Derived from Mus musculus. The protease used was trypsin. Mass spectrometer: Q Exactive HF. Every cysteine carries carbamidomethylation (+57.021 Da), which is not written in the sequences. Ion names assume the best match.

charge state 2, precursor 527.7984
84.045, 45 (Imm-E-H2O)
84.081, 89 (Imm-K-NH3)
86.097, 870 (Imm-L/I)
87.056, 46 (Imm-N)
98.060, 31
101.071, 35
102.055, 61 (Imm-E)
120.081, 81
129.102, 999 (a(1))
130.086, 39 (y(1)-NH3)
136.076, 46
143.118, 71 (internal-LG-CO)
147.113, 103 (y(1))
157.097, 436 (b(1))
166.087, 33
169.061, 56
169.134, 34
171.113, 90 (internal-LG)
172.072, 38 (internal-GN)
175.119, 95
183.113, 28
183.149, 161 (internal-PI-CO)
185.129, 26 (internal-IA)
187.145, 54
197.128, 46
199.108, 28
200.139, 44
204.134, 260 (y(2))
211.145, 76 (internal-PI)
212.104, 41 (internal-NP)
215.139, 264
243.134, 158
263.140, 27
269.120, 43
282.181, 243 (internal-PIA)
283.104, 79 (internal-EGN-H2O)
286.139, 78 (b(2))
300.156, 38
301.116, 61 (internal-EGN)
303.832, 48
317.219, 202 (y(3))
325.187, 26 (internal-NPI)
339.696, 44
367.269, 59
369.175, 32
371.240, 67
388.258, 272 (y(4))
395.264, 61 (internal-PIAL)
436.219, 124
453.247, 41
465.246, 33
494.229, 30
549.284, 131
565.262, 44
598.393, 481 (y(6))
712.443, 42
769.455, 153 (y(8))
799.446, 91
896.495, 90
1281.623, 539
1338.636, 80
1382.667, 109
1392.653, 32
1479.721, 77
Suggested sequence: [Carbamyl]-LEGNPIALGK (prob. 0.90)
PTMs: carbamylation on the N-terminus
Formula: C46H79N13O15
Explained intensity: 64%
Bond coverage: 7 of 9
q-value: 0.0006
Source protein: Mimecan (Ogn, Q62000)
Precursor neutral mass: 1053.582 Da
Residues whose order the peaks leave open: G3-N4, P5-I6